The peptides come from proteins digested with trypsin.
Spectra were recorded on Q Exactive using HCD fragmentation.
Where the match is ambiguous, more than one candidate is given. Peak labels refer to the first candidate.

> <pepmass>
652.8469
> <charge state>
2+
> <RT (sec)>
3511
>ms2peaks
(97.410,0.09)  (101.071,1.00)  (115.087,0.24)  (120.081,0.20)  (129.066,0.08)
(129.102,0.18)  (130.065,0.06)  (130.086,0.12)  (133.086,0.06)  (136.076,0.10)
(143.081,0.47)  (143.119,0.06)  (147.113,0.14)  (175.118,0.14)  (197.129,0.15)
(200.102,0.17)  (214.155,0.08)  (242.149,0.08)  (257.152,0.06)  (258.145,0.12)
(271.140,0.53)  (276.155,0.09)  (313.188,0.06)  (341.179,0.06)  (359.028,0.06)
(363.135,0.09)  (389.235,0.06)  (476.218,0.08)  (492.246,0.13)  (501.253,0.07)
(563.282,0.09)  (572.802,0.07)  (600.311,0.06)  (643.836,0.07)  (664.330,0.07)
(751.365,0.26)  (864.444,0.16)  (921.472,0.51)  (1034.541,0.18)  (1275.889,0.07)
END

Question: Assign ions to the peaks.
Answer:
- y1+ +K, 147.11
- y2+ +E, 276.16
- y3+ +I, 389.24
- y4+ +C, 492.25
- y5+ +A, 563.28
- y6+ +T, 664.33
- y7+ +S, 751.37
- y8+ +L, 864.44
- y9+ +G, 921.47
- y10+ +L, 1034.54
- b2+ +AA, 143.08
- b3+ +Q, 271.14
- y1-H2O+, 129.10
- y1-NH3+, 130.09
- y2-H2O+, 258.15
- y11-H2O++, 572.80
- a2+, 115.09
- precursor-H2O++, 643.84
- internal-AQ, 200.10
- internal-QL-CO, 214.16
- internal-QL, 242.15
- internal-AQL, 313.19
- internal-STAC, 363.14
- Imm-Q, 101.07

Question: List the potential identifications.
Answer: AAQLGLSTACIEK
Conf.: confident, 99%
Alternatives: -

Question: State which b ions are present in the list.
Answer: b2 and b3.